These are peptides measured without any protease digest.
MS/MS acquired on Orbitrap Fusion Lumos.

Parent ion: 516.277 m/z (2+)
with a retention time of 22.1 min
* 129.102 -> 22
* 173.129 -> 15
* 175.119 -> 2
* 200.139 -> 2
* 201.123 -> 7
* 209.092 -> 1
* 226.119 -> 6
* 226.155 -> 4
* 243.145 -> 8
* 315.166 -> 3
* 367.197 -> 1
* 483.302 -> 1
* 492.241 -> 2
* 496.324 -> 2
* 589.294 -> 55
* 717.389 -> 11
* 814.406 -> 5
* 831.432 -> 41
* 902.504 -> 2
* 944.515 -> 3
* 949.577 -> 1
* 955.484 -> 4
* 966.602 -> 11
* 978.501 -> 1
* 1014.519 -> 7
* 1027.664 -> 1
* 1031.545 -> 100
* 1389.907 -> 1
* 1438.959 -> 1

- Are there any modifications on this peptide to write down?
  The answer is no.

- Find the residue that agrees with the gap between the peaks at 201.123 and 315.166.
  The separation is 114.043, consistent with asparagine (N) at residue mass 114.043.

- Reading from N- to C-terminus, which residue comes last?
  R, arginine.

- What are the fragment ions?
  175.119: y1+ +R, 492.241: y4+ +TSE, 589.294: y5+ +P, 717.389: y6+ +K, 831.432: y7+ +N, 944.515: y8+ +I, 201.123: b2+ +SI, 315.166: b3+ +N, 814.406: y7-NH3+, 173.129: a2+, 1031.545: p+, 226.155: int KP, 243.145: int NK

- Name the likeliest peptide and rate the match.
  SINKPTSER - very strong, 99%